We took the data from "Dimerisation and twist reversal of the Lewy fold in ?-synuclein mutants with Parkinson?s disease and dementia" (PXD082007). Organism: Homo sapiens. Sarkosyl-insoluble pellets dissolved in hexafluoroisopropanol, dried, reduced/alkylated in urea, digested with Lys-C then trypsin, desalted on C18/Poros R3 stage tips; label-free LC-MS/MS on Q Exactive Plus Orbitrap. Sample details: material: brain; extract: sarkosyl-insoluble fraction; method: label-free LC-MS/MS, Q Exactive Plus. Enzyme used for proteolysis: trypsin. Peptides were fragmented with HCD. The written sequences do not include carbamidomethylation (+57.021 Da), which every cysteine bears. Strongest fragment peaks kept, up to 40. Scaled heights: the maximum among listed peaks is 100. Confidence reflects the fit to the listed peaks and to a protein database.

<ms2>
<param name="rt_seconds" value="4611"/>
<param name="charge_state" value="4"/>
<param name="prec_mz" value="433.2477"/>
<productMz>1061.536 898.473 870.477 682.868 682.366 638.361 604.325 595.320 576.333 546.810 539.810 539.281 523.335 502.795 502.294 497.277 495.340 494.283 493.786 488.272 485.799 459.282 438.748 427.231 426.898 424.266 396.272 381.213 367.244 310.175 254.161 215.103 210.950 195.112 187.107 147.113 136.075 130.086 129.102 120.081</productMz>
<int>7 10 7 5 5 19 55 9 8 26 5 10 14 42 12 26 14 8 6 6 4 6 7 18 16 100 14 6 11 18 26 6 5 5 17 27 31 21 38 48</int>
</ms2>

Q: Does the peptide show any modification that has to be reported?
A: Negative.

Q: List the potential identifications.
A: RPLGVDVQRGIGTAYK
Confidence: 99%

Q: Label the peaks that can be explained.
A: y1-H2O+ at 129.10; y1-NH3+ at 130.09; imm. Y at 136.08; y1+ at 147.11; internal VD-CO at 187.11; internal VD at 215.10; b2+ at 254.16; y2+ at 310.18; b3+ at 367.24; y3+ at 381.21; a4+ at 396.27; b4+ at 424.27; y9-H2O++ at 488.27; a5+ at 495.34; y9++ at 497.28; b9-H2O++ at 502.29; b5+ at 523.34; y5+ at 539.28; b10++ at 539.81; y10++ at 546.81; y11-H2O++ at 595.32; y11++ at 604.33; b6+ at 638.36; y13++ at 682.37; y13++ isotope at 682.87

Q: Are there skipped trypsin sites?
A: Missed cleavage count: 1; located after R9.

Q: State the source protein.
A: Serine/threonine-protein kinase MRCK beta (CDC42BPB, Q9Y5S2), residues 1084 to 1099.

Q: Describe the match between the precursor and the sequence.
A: Error -1.0 ppm vs. calculated m/z 433.2482.